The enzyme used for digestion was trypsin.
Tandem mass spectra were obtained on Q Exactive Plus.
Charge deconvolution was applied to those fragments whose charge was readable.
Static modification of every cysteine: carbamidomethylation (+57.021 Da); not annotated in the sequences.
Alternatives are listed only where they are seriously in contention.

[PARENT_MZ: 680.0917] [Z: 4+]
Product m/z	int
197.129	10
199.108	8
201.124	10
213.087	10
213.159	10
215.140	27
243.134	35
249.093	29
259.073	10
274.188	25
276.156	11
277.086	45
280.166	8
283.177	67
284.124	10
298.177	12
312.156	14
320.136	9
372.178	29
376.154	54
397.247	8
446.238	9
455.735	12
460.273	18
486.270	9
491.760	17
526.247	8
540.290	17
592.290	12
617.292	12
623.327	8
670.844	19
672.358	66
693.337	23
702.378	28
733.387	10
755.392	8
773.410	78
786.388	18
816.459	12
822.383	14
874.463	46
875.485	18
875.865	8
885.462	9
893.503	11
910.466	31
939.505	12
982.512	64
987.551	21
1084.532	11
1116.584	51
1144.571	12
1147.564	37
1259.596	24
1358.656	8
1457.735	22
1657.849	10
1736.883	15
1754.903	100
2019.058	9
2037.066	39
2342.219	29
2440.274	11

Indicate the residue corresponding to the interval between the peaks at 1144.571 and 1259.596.
A residue mass of 115.027, that of aspartate (D), matches the observed gap of 115.025.

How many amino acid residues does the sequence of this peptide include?
Number of residues: 25.

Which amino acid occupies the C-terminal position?
K, that is, lysine.

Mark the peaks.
{"int. PT": 199.108, "int. TV": 201.124, "b2-64": 213.087, "int. LE-28": 215.140, "int. LE": 243.134, "a2": 249.093, "b2-18": 259.073, "y2": 276.156, "b2": 277.086, "int. PTV-18": 280.166, "int. PGK": 283.177, "int. PDA": 284.124, "int. PTV": 298.177, "b3-64": 312.156, "b3": 376.154, "int. PTVV": 397.247, "y8^2": 455.735, "y4": 460.273, "b6-64": 617.292, "y6": 672.358, "y7-18": 755.392, "y7": 773.410, "y8": 910.466, "y10": 1144.571, "y11": 1259.596, "y12": 1358.656, "y13": 1457.735, "y15": 1657.849, "b16": 1736.883, "y16": 1754.903, "y19-18": 2019.058, "y19": 2037.066, "y22": 2342.219}

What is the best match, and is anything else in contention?
M[Oxidation]EVFSAPGKPTVVVDYAHTPDALEK [confident, 99%]